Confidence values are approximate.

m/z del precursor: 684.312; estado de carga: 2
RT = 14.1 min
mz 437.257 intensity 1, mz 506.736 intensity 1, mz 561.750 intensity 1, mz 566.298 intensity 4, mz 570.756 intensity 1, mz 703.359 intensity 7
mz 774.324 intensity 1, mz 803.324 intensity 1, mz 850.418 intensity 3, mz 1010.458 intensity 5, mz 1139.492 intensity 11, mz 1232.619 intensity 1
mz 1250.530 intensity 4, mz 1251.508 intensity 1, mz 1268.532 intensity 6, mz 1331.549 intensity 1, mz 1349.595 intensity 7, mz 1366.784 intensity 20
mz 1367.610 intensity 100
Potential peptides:
#1 VEEC[Carbamidomethyl]FHEYVR [firm, 99%]
PTMs: carbamidomethylation on C4
Monoisotopic mass: 1366.5976 Da
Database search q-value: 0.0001
Neutral mass: 1366.609 Da
Assigned peaks:
mz 437.257 intensity 1 [y3], mz 506.736 intensity 1 [?], mz 561.750 intensity 1 [y8-17(2+)], mz 566.298 intensity 4 [y4], mz 570.756 intensity 1 [?], mz 703.359 intensity 7 [y5]
mz 774.324 intensity 1 [?], mz 803.324 intensity 1 [?], mz 850.418 intensity 3 [y6], mz 1010.458 intensity 5 [y7], mz 1139.492 intensity 11 [y8], mz 1232.619 intensity 1 [?]
mz 1250.530 intensity 4 [y9-18], mz 1251.508 intensity 1 [y9-17], mz 1268.532 intensity 6 [y9], mz 1331.549 intensity 1 [?], mz 1349.595 intensity 7 [?], mz 1366.784 intensity 20 [?]
mz 1367.610 intensity 100 [p]

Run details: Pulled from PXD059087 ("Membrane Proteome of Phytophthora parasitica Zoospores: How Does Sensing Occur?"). Source organism: Phytophthora nicotianae. Experimental condition: material: zoospore flagella membrane fraction; time: zoospore stage; medium: V8 liquid medium, then 2% water agar for 7 days, zoospores released in water; extract: membrane-enriched (Mem-PER), SDS-PAGE gel band in-gel tryptic digest. Proteins were proteolysed with trypsin. The instrument in this experiment was timsTOF Pro.